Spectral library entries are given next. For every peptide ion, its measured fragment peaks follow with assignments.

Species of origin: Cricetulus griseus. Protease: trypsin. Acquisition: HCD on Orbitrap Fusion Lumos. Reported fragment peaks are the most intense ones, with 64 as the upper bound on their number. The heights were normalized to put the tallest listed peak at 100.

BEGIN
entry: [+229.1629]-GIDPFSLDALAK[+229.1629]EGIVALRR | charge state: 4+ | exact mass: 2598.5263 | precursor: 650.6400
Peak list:
120.0810 | 24 (imm(F)); 173.1286 | 4 (internal SL-CO); 175.1192 | 28 (y1); 178.2589 | 21; 178.2655 | 6; 184.0970 | 6; 201.1236 | 4 (internal SL); 217.1337 | 4
230.1705 | 19 (intact tag); 248.1810 | 4; 287.1921 | 4 (b1); 306.6819 | 7; 307.7090 | 3 (y5^2+); 314.1503 | 4 (internal PFS-H2O); 316.1509 | 4 (internal SLD); 332.1612 | 4 (internal PFS)
343.2552 | 4; 359.0295 | 5; 361.1728 | 4; 372.2818 | 4 (a2); 376.2766 | 5; 392.7619 | 7 (y7^2+); 400.2761 | 13 (b2); 423.7315 | 4
456.3384 | 3; 509.3305 | 10 (y12^3+); 513.3608 | 6; 515.3036 | 100 (b3); 612.3560 | 32 (b4); 614.3757 | 3 (y15^3+); 614.4108 | 4 (y5); 635.9125 | 4 (y9^2+)
641.4160 | 4; 662.9189 | 7 (y10-NH3^2+); 671.4341 | 15 (y10^2+); 685.4395 | 5; 695.7514 | 8 (y17^3+); 699.4398 | 13; 719.4601 | 4 (y11-NH3^2+); 727.9730 | 9 (y11^2+)
731.4298 | 7 (a5); 742.9545 | 5; 754.9785 | 9 (y12-NH3^2+); 759.4244 | 20 (b5); 763.4911 | 23 (y12^2+); 767.4885 | 3 (y7-NH3); 784.5179 | 6 (y7); 812.4900 | 7 (y13-NH3^2+)
812.5300 | 4; 815.1467 | 5; 821.0050 | 23 (y13^2+); 828.4463 | 20 (b6-H2O); 843.0115 | 4; 846.4563 | 15 (b6); 877.5465 | 9 (y14^2+); 912.5526 | 7 (y15-NH3^2+)
921.0632 | 14 (y15^2+); 940.5837 | 4; 975.5712 | 5; 994.5970 | 4 (y16^2+); 1043.1215 | 4; 1072.6354 | 4; 1074.5669 | 8 (b8); 1145.6034 | 3 (b9)
END
Reliability: very strong, 99%

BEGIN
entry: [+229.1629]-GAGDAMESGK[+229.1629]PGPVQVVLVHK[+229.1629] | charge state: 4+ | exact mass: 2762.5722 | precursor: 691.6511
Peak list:
155.0816 | 2 (internal PG); 169.1337 | 5; 178.2598 | 4; 185.1650 | 3; 230.1704 | 36 (intact tag); 237.1348 | 2 (internal VH); 248.1810 | 7; 252.1344 | 2 (internal PGP)
257.1712 | 29 (y2^2+); 306.7055 | 6 (y3^2+); 313.2442 | 3; 323.2082 | 10; 325.1876 | 4 (internal PVQ); 351.2035 | 8 (internal PGPV); 363.2481 | 3 (y4^2+); 368.2302 | 6
376.2765 | 48 (y1); 415.2869 | 3 (internal GK[+229.1629]); 434.2399 | 3; 479.2619 | 13 (internal PGPVQ); 495.3252 | 3 (y2-H2O); 502.3199 | 5 (internal SGK[+229.1629]); 513.3356 | 65 (y2); 530.2783 | 22 (b4)
538.6179 | 2; 550.3362 | 2; 571.6407 | 3; 578.3302 | 6 (internal PGPVQV); 601.3149 | 26 (b5); 612.4036 | 33 (y3); 631.3620 | 3 (internal ESGK[+229.1629]); 656.3932 | 3
667.8613 | 21; 672.8536 | 7 (b10-H2O^2+); 677.3990 | 2; 681.3572 | 5; 681.8585 | 100 (b10^2+); 704.3607 | 2 (a6); 725.4878 | 29 (y4); 732.3554 | 14 (b6)
758.8959 | 24 (b12^2+); 824.5565 | 14 (y5); 833.4406 | 2; 842.9591 | 17; 856.4589 | 2; 856.9565 | 30 (b14^2+); 861.3981 | 10 (b7); 865.4703 | 5
906.9883 | 9; 920.9858 | 51 (b15^2+); 923.6249 | 6 (y6); 948.4304 | 3 (b8); 956.5231 | 6; 970.5200 | 19 (b16^2+); 980.5739 | 3; 1005.4539 | 3 (b9)
1006.0569 | 2; 1020.0546 | 10 (b17^2+); 1022.4781 | 9; 1076.5968 | 2 (b18^2+); 1205.5834 | 3; 1207.5912 | 2; 1208.5895 | 3; 1362.7073 | 7 (b10)
END
Reliability: very strong, 99%

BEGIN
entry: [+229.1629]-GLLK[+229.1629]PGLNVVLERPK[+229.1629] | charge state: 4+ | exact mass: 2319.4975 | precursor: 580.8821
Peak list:
178.2617 | 11; 230.1703 | 49 (intact tag); 248.1809 | 7; 287.1918 | 5 (b1); 315.2187 | 11 (y3^2+); 343.2549 | 7; 372.2809 | 4 (a2); 376.2762 | 11 (y1)
382.2092 | 7 (internal PGLN); 400.2758 | 12 (b2); 421.8148 | 8; 435.8124 | 32 (b4^2+); 447.3127 | 6; 473.3284 | 42 (y2); 481.2772 | 4 (internal PGLNV); 512.8505 | 7 (b6^2+)
513.3594 | 11 (b3); 530.3870 | 5; 555.3953 | 5; 560.3967 | 4; 569.3918 | 12 (b7^2+); 592.3717 | 5 (y8^2+); 603.3917 | 4 (y12^3+); 612.4067 | 7 (y3-NH3)
616.7328 | 8 (b13^3+); 626.4135 | 50 (b8^2+); 641.0836 | 6 (y13^3+); 642.4401 | 4; 655.0875 | 8; 661.9501 | 9; 675.9473 | 30 (b9^2+); 677.4247 | 5 (y10^2+)
697.7860 | 11; 713.4946 | 3; 714.4944 | 4; 715.7895 | 4; 716.4990 | 10; 716.7930 | 7; 718.4923 | 3; 721.4647 | 28
721.7989 | 48; 722.8007 | 100; 725.4816 | 16 (b10^2+); 725.9506 | 35 (y11^2+); 732.4670 | 3; 741.4458 | 8 (y4-NH3); 782.0244 | 6 (b11^2+); 817.5609 | 4
818.5631 | 4; 846.5443 | 4 (b12^2+); 854.5299 | 11 (y5-NH3); 871.5567 | 5 (y5); 953.5983 | 5 (y6-NH3); 970.6243 | 8 (y6); 1002.6298 | 5; 1003.1321 | 7
1003.6837 | 8; 1004.6301 | 7; 1005.6940 | 6; 1006.6388 | 16; 1183.7336 | 5 (y8); 1293.7719 | 4; 1296.7777 | 7; 1450.8939 | 21 (y11)
END
Reliability: very strong, 99%

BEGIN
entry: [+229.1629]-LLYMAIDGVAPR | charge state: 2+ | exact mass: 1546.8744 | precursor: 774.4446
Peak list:
120.0808 | 6; 122.0288 | 3; 124.4997 | 3; 125.7080 | 3; 134.8678 | 3; 143.1182 | 3; 149.8418 | 3; 150.2226 | 3
157.9778 | 3; 173.1496 | 4; 175.1189 | 13 (y1); 178.2589 | 100; 178.2655 | 24; 186.1529 | 5; 188.1600 | 4; 193.9144 | 4
229.1185 | 4; 229.1392 | 4; 230.1702 | 66 (intact tag); 239.9966 | 4; 248.1806 | 11; 255.1454 | 14 (y2-NH3); 272.1719 | 8 (y2); 301.6934 | 4
315.2596 | 17 (a1); 326.1824 | 5 (y3-NH3); 343.2547 | 31 (b1); 375.2352 | 5; 376.2773 | 7; 407.9187 | 4; 422.0065 | 5; 456.3385 | 18 (b2)
499.2995 | 54 (y5); 501.3166 | 5; 619.4026 | 11 (b3); 620.3672 | 6; 620.4041 | 11; 664.3610 | 5; 704.8005 | 4; 750.4421 | 9 (b4)
751.4428 | 10; 821.4783 | 14 (b5); 884.5187 | 7; 930.4901 | 8; 947.4644 | 6; 1029.1526 | 5; 1049.5887 | 6 (b7); 1050.5969 | 7 (b7 iso1)
1092.5519 | 7 (y10); 1093.5571 | 13; 1106.6106 | 7 (b8); 1107.6143 | 9 (b8 iso1); 1205.6426 | 6 (y11); 1206.6389 | 18; 1319.7256 | 10; 1349.0210 | 5
1390.7603 | 9; 1391.7616 | 13; 1393.7726 | 12; 1394.7644 | 14
END
Reliability: very strong, 99%

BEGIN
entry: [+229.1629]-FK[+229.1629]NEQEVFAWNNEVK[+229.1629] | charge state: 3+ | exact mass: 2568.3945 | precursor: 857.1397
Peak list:
120.0809 | 6 (imm(F)); 136.0759 | 3; 159.0919 | 14 (imm(W)); 173.1498 | 3; 178.2605 | 10; 188.1599 | 3; 230.1705 | 53 (intact tag); 248.1811 | 17
284.1035 | 3; 301.1300 | 3 (internal WN); 301.2079 | 3; 358.1368 | 3 (internal NNE); 376.2768 | 44 (y1); 377.2397 | 4 (b1); 424.7738 | 3 (b3^2+); 475.2981 | 8
475.3449 | 24 (y2); 489.2960 | 14 (b4^2+); 497.8096 | 3; 539.3278 | 12; 553.3252 | 26 (b5^2+); 586.3776 | 5 (y3-H2O); 603.8489 | 36; 604.3880 | 11 (y3)
609.3348 | 4 (b6-NH3^2+); 617.3459 | 3; 617.8463 | 100 (b6^2+); 642.3306 | 7; 653.3832 | 15; 667.3808 | 46 (b7^2+); 692.3978 | 3; 701.4052 | 3 (y4-NH3)
718.4305 | 16 (y4); 726.9177 | 8; 734.4978 | 4 (b2); 740.9151 | 25 (b8^2+); 776.4336 | 11 (b9^2+); 815.4474 | 7 (y5-NH3); 832.4742 | 20 (y5); 843.4426 | 4
848.5414 | 4 (b3); 949.5887 | 3 (a4); 951.5245 | 3; 969.4795 | 3; 977.5824 | 6 (b4); 1001.5278 | 3 (y6-NH3); 1018.5532 | 12 (y6); 1072.5657 | 3 (y7-NH3)
1077.5596 | 4; 1077.6479 | 3 (a5); 1079.5674 | 4; 1080.5668 | 5; 1089.5891 | 7 (y7); 1105.6417 | 6 (b5); 1176.6284 | 3; 1206.6885 | 6 (a6)
1234.6848 | 16 (b6); 1236.6608 | 5 (y8); 1305.7572 | 4 (a7); 1333.7531 | 8 (b7); 1397.7433 | 3; 1452.8258 | 3 (a8); 1480.8219 | 6 (b8); 1551.8600 | 4 (b9)
END
Reliability: very strong, 99%